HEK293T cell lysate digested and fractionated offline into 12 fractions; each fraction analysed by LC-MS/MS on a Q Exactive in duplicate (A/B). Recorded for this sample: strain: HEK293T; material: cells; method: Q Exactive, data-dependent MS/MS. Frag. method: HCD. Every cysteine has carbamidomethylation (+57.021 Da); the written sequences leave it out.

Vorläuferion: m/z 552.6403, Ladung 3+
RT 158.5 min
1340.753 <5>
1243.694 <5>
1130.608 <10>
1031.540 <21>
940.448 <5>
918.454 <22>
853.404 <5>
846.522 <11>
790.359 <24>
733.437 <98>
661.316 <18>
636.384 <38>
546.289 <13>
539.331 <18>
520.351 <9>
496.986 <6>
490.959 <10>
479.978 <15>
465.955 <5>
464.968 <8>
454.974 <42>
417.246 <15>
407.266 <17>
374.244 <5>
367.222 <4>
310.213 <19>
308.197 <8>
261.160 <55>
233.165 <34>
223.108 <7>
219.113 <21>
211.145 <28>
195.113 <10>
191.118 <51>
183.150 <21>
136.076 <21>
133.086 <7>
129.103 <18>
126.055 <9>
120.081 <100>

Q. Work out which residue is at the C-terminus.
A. Glutamate [E].

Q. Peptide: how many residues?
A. 14 residues long.

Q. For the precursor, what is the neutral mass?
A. 1654.899 Da, which is the difference m/z − 1.00728 multiplied by 3.

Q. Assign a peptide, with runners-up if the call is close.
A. FAPPLVIKEDELRE (confidence 99%)

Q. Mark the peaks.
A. imm(F) = 120.081, a2 = 191.118, b2 = 219.113, internal PPL = 308.197, internal PLV = 310.213, internal PPLV = 407.266, y3 = 417.246, internal PPLVI = 520.351, y4 = 546.289, y5 = 661.316, y6 = 790.359, y7 = 918.454, y8 = 1031.540, y9 = 1130.608, y10 = 1243.694, y11 = 1340.753

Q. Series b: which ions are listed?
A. b2.